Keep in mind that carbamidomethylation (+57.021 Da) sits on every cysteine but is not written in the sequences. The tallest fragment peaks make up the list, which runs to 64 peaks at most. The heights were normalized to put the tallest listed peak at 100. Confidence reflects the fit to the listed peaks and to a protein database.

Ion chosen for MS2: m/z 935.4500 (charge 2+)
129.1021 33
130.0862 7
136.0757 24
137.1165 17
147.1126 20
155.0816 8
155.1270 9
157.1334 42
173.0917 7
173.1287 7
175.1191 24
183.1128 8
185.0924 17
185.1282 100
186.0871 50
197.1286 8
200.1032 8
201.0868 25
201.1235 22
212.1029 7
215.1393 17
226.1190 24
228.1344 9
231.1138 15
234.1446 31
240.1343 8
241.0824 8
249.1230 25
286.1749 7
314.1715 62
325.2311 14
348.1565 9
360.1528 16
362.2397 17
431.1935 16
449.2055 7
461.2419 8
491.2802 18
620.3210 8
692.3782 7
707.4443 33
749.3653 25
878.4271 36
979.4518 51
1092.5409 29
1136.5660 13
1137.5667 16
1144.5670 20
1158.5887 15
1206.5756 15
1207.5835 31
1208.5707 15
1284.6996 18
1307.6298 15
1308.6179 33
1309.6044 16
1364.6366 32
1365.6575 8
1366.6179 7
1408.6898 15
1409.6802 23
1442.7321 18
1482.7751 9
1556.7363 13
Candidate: IAEFTTN[+0.9840]LTEEEEKSK
Match probability: 0.90
Other possibilities: IAEFTTNLTEEEEKSK via the M+1 peak 0.10
Calculated mass: 1868.8891 Da
Mass error: -2.0 ppm
Bonds covered: 13 of 15
From protein: Myosin-9 (MYH9, P35579)
Location: 1001-1016
Organism: Homo sapiens
Observed mass: 1868.885 Da
Fragment ions (best match):
m/z 185.1282: b2
m/z 314.1715: b3
m/z 979.4518: y8
m/z 157.1334: a2
m/z 129.1021: y1-18
m/z 1308.6179: y11
m/z 1207.5835: y10
m/z 234.1446: y2
m/z 1092.5409: y9
m/z 749.3653: y6
m/z 201.0868: internal AE
m/z 249.1230: internal FT
m/z 1409.6802: y12
m/z 147.1126: y1
m/z 491.2802: y4
m/z 215.1393: internal LT
m/z 362.2397: y3
m/z 231.1138: internal FT-18
m/z 1556.7363: y13
m/z 348.1565: internal AEF
m/z 197.1286: internal LT-18
m/z 461.2419: b4
m/z 620.3210: y5
m/z 286.1749: a3
m/z 449.2055: internal AEFT
m/z 173.0917: internal AE-28
m/z 130.0862: y1-17

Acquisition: The sample was sourced from Homo sapiens. Sample conditions: material: eutopic endometrial stromal cells; method: SILAC spike-in standard, Q Exactive LC-MS/MS. Proteolysis: trypsin. MS/MS fragmentation: HCD.